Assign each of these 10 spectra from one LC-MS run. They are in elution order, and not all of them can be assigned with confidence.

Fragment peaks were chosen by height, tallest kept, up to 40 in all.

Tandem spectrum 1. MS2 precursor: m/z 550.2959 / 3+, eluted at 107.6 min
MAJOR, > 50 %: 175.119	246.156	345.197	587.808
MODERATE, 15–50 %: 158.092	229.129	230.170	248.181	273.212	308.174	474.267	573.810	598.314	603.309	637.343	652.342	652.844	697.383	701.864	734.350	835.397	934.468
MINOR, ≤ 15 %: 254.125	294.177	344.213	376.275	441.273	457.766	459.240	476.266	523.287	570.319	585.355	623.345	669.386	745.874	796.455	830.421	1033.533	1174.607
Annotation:
175.119  y1 +R
246.156  y2 +A
474.267  y4 +VE
603.309  y5 +E
734.350  y6 +M
835.397  y7 +T
934.468  y8 +V
1033.533  y9 +V
652.342  y11++ +NR
345.197  b1 +(tmt)-D
459.240  b2 +N
308.174  b3++ +R
457.766  b6++ +VVT
523.287  b7++ +M
1174.607  b8 +E
587.808  b8++
637.343  b9++ +V
701.864  b10++ +E
158.092  y1-NH3
229.129  y2-NH3
598.314  b3-NH3
697.383  b4-NH3
796.455  b5-NH3
230.170  intact tag
652.844  y11++ M+1
Rank 1: (tmt)-DNRVVTMEVEAR at M+1
Assignment confidence: 99%
Modifications: a TMT 6/10/11-plex tag on the N-terminus | Calculated monoisotopic mass: 1646.8613 Da

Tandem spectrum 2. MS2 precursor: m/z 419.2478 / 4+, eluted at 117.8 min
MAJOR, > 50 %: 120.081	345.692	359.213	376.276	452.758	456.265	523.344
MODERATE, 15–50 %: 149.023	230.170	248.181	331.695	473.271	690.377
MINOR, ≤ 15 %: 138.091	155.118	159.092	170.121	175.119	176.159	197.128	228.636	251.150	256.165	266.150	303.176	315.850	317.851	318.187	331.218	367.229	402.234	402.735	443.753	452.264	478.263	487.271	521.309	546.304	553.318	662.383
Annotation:
376.276  y1 +K(tmt)
523.344  y2 +F
359.213  b1 +(tmt)-E
456.265  b2 +P
553.318  b3 +P
690.377  b4 +H
345.692  b4++
402.234  b5++ +L
331.218  a1
662.383  a4
251.150  internal HL
120.081  imm F
230.170  intact tag
402.735  b5++ M+1
Rank 1: (tmt)-EPPHLM(ox)SIFK(tmt) at M+1
Assignment confidence: 90%
Modifications: a TMT 6/10/11-plex tag on the N-terminus, oxidation on M6 and a TMT 6/10/11-plex tag on K10 | Calculated monoisotopic mass: 1671.9424 Da

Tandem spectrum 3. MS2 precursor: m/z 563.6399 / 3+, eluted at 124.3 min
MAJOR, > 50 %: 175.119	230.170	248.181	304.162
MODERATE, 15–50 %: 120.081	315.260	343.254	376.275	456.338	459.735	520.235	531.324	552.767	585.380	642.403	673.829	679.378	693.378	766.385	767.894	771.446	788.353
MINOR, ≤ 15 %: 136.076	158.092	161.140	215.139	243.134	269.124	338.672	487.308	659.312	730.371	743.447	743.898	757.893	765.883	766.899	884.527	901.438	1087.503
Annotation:
175.119  y1 +R
304.162  y2 +E
520.235  y4 +SE
338.672  y5++ +R
459.735  y7++ +LE
552.767  y9++ +GE
673.829  y11++ +LE
343.254  b1 +(tmt)-I
456.338  b2 +L
585.380  b3 +E
642.403  b4 +G
771.446  b5 +E
884.527  b6 +L
693.378  b10++
757.893  b11++ +E
158.092  y1-NH3
659.312  y5-NH3
788.353  y6-NH3
901.438  y7-NH3
1087.503  y9-NH3
315.260  a1
743.447  a5
215.139  internal LE-CO
243.134  internal LE
230.170  intact tag
Rank 1: (tmt)-ILEGELERSEER
Assignment confidence: 99%
Modifications: a TMT 6/10/11-plex tag on the N-terminus | Calculated monoisotopic mass: 1687.8944 Da

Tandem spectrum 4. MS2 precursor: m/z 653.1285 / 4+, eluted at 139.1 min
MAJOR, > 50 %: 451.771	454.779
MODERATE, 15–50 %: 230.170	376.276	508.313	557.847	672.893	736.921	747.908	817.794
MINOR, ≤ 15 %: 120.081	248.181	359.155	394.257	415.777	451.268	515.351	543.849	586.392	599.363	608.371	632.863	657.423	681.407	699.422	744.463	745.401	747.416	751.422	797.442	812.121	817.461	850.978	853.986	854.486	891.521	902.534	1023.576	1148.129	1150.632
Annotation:
376.276  y1 +K(tmt)
454.779  y6++
1023.576  y7 +D
632.863  y9++ +QI
747.908  y11++ +TE
797.442  y12++ +V
853.986  y13++ +I
394.257  b3++ +(tmt)-AK(tmt)E
902.534  b4 +D
451.771  b4++
508.313  b5++ +I
557.847  b6++ +V
608.371  b7++ +T
672.893  b8++ +E
736.921  b9++ +Q
850.978  b11++ +ID
515.351  y2-NH3
586.392  y3-NH3
657.423  y4-NH3
744.463  y5-NH3
891.521  y6-NH3
599.363  b7-H2O++
359.155  internal TEQ
120.081  imm F
230.170  intact tag
854.486  y13++ M+1
Rank 1: (tmt)-AK(tmt)EDIVTEQIDFSAARK(tmt) at M+1
Assignment confidence: 99%
Modifications: a TMT 6/10/11-plex tag on the N-terminus, a TMT 6/10/11-plex tag on K2 and a TMT 6/10/11-plex tag on K17 | Calculated monoisotopic mass: 2607.4841 Da

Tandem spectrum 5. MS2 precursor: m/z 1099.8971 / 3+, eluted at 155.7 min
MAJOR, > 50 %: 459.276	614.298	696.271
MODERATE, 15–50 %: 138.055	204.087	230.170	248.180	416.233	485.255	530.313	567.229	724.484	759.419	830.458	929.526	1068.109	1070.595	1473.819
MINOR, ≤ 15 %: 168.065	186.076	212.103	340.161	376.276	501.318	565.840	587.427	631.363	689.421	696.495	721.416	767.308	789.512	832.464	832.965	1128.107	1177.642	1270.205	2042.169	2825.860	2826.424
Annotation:
376.276  y1 +K(tmt)
501.318  y6++
565.840  y7++ +E
721.416  y10++ +PVD
929.526  y14++
416.233  b2 +(tmt)-EG
567.229  b3 +C(triox)
696.271  b4 +E
767.308  b5 +A
230.170  intact tag
Rank 1: (tmt)-EGC(triox)EAIVDTGTSLM(ox)VGPVDEVRELQK(tmt)
Assignment confidence: 40%
Could also be: something unlisted, 60%

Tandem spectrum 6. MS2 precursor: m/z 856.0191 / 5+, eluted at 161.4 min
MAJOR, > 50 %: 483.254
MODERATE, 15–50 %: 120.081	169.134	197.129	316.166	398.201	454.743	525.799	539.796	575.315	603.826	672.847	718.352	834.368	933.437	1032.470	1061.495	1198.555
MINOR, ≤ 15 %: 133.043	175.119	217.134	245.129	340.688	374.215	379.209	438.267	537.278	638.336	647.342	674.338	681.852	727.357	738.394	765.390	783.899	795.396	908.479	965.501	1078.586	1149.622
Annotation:
175.119  y1 +R
374.215  y3 +AQ
537.278  y4 +Y
674.338  y5 +H
834.368  y6 +C(cam)
933.437  y7 +V
1061.495  y8 +Q
1198.555  y9 +H
1032.470  y16++
438.267  b2 +(tmt)-AH
340.688  b4++ +NQ
795.396  b5 +D
398.201  b5++
908.479  b6 +L
454.743  b6++
965.501  b7 +G
483.254  b7++
1078.586  b8 +L
539.796  b8++
1149.622  b9 +A
575.315  b9++
603.826  b10++ +G
647.342  b11++ +S
727.357  b12++ +C(cam)
783.899  b13++ +L
638.336  b11-H2O++
718.352  b12-H2O++
169.134  internal PV-CO
197.129  internal PV
217.134  internal PF-CO
245.129  internal PF
316.166  internal PFA
379.209  internal IHQ
120.081  imm F
133.043  imm C(cam)
Rank 1: (tmt)-AHNQDLGLAGSC(cam)LPVFSTLPFAYC(cam)NIHQVC(cam)HYAQR at M+2
Assignment confidence: 98%
Modifications: a TMT 6/10/11-plex tag on the N-terminus, carbamidomethylation on C12, carbamidomethylation on C24 and carbamidomethylation on C30 | Calculated monoisotopic mass: 4273.0611 Da

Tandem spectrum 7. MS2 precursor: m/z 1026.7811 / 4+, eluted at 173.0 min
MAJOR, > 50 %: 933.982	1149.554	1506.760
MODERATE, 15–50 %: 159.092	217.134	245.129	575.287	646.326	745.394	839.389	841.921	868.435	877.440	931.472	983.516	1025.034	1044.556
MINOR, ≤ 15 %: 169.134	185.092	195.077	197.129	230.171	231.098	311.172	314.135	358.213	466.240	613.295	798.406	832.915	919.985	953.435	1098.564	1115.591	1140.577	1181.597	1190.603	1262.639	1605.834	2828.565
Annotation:
613.295  y5
839.389  y7 +PE
953.435  y8 +N
1149.554  y10 +PV
1262.639  y11 +L
1506.760  y13 +PF
1605.834  y14 +V
575.287  b3 +(tmt)-ETD
646.326  b4 +A
745.394  b5 +V
931.472  b6 +W
1044.556  b7 +L
1115.591  b8 +A
798.406  b12++
841.921  b13++ +S
877.440  b14++ +A
933.982  b15++ +L
983.516  b16++ +V
1098.564  b18++ +TE
832.915  b13-H2O++
868.435  b14-H2O++
1025.034  b17-H2O++
1140.577  b19-NH3++
1190.603  b20-H2O++
169.134  internal VP-CO
197.129  internal VP
217.134  internal PF-CO
231.098  internal TE
245.129  internal PF
311.172  internal PVN
358.213  internal PFL
159.092  imm W
230.171  intact tag
Rank 1: (tmt)-ETDAVWLATQNHSALVTETTVVPFLPVNPEYSSTR at M+2
Assignment confidence: 99%
Modifications: a TMT 6/10/11-plex tag on the N-terminus | Calculated monoisotopic mass: 4101.0898 Da

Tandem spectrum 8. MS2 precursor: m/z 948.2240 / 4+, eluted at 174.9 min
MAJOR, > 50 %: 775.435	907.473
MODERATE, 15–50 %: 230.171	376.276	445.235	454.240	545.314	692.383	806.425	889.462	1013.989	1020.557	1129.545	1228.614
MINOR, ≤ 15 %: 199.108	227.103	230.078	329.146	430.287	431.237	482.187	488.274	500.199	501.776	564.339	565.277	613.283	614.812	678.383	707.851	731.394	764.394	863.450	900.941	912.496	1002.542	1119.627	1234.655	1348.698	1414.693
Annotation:
376.276  y1 +K(tmt)
564.339  y3 +GM
678.383  y4 +N
775.435  y5 +P
912.496  y6 +H
1129.545  y8 +GC(cam)
565.277  y8++
1228.614  y9 +V
614.812  y9++
1414.693  y10 +W
707.851  y10++
764.394  y11++ +L
900.941  y14++ +TGD
1013.989  y16++ +PE
430.287  b2 +(tmt)-SL
545.314  b3 +D
692.383  b4 +F
806.425  b5 +N
907.473  b6 +T
1020.557  b7 +L
1119.627  b8 +V
1234.655  b9 +D
1348.698  b10 +N
889.462  b6-H2O
1002.542  b7-H2O
199.108  internal PE-CO
227.103  internal PE
230.078  internal DN
329.146  internal VDN
500.199  internal PETGD
613.283  internal PETGDL
230.171  intact tag
Rank 1: (tmt)-SLDFNTLVDNISVDPETGDLWVGC(cam)HPNGMK(tmt) at M+1
Assignment confidence: 99%
Modifications: a TMT 6/10/11-plex tag on the N-terminus, carbamidomethylation on C24 and a TMT 6/10/11-plex tag on K30 | Calculated monoisotopic mass: 3787.8591 Da

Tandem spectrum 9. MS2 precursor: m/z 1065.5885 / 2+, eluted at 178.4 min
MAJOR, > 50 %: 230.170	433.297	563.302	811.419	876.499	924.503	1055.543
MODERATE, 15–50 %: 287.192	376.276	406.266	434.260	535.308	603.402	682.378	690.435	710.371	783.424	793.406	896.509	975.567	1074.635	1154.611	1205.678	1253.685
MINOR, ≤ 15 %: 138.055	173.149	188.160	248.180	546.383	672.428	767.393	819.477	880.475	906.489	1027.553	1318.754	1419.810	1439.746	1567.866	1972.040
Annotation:
376.276  y1 +K(tmt)
433.297  y2 +G
546.383  y3 +L
603.402  y4 +G
690.435  y5 +S
819.477  y6 +E
876.499  y7 +G
975.567  y8 +V
1074.635  y9 +V
1205.678  y10 +M
1318.754  y11 +L
1419.810  y12 +T
287.192  b1 +(tmt)-G
434.260  b2 +F
563.302  b3 +E
710.371  b4 +F
811.419  b5 +T
924.503  b6 +L
1055.543  b7 +M
1154.611  b8 +V
1253.685  b9 +V
1439.746  b11 +GE
672.428  y5-H2O
793.406  b5-H2O
906.489  b6-H2O
406.266  a2
535.308  a3
682.378  a4
783.424  a5
896.509  a6
1027.553  a7
230.170  intact tag
Rank 1: (tmt)-GFEFTLMVVGESGLGK(tmt) at M+1
Assignment confidence: 99%
Modifications: a TMT 6/10/11-plex tag on the N-terminus and a TMT 6/10/11-plex tag on K16 | Calculated monoisotopic mass: 2128.1644 Da

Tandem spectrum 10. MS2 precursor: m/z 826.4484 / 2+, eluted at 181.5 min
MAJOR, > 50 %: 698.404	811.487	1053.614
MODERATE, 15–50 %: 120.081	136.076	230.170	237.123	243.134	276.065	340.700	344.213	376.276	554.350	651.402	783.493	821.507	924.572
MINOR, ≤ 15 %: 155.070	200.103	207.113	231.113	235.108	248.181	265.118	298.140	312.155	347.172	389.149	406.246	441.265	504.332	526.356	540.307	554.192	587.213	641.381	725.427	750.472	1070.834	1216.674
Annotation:
237.123  y2 +FA
344.213  b1 +(tmt)-N
441.265  b2 +P
554.350  b3 +I
641.381  b4 +S
698.404  b5 +G
811.487  b6 +L
924.572  b7 +L
1053.614  b8 +E
1216.674  b9 +Y
347.172  y3-H2O
526.356  a3
783.493  a6
200.103  internal AQ
207.113  internal YA-CO
235.108  internal YA
243.134  internal LE
120.081  imm F
136.076  imm Y
230.170  intact tag
Rank 1: (tmt)-NPISGLLEYAQFA
Assignment confidence: 99%
Modifications: a TMT 6/10/11-plex tag on the N-terminus | Calculated monoisotopic mass: 1650.8820 Da

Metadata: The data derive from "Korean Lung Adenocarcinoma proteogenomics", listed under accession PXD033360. The sample derives from Homo sapiens. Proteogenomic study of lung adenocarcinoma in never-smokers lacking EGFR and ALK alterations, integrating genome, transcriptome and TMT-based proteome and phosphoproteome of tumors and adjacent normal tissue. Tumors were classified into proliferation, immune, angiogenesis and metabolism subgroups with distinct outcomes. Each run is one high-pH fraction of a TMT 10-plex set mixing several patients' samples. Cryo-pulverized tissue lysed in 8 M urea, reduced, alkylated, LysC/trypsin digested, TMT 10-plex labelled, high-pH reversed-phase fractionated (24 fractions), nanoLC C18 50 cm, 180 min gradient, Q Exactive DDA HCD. Experimental condition: material: lung tissue; clinical group: never-smoker lung adenocarcinoma without EGFR or ALK alteration; extract: tryptic peptides, high-pH reversed-phase fraction, global proteome; fraction: 18. Enzyme: trypsin. Instrument used: Q Exactive. Fragmentation used: HCD.